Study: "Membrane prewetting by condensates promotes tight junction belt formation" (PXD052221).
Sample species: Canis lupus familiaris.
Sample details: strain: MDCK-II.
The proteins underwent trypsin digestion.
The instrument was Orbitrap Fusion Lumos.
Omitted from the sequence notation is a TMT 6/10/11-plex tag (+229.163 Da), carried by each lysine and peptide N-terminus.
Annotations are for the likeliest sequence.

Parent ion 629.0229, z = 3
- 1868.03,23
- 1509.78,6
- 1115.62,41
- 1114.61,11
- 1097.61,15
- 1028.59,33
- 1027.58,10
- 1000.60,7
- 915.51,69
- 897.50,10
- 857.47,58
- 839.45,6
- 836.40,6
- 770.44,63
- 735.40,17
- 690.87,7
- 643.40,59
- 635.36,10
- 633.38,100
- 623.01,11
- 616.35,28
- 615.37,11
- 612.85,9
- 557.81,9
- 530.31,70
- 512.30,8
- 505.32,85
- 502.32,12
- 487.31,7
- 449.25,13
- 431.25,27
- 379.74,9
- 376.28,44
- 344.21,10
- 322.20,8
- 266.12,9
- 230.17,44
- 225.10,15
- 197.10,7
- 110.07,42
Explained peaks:
* 110.07 = imm H
* 197.10 = int SH-CO
* 225.10 = int SH
* 230.17 = intact tag
* 266.12 = int HQ
* 344.21 = b1
* 376.28 = y1
* 431.25 = b2
* 487.31 = y2-H2O
* 502.32 = a3
* 505.32 = y2
* 512.30 = b3-H2O
* 530.31 = b3
* 557.81 = y8^2
* 615.37 = y3-H2O
* 616.35 = y3-NH3
* 633.38 = y3
* 643.40 = b4
* 690.87 = b11^2
* 770.44 = y4
* 857.47 = y5
* 897.50 = b7-H2O
* 915.51 = b7
* 1000.60 = a8
* 1027.58 = y7
* 1028.59 = b8
* 1097.61 = b9-H2O
* 1114.61 = y8
* 1115.62 = b9
* 1509.78 = b12
Putative IDs:
  NSVLQSGLSHQEK - 0.99
PTMs: only the fixed ones
Formula: C75[13C]8H139N21[15N]2O26
Monoisotopic mass: 1884.0471 Da
Share of listed intensity explained: 89%
Bonds covered: 12 of 12
Taxon: Canis lupus
Residues the ladder does not order: none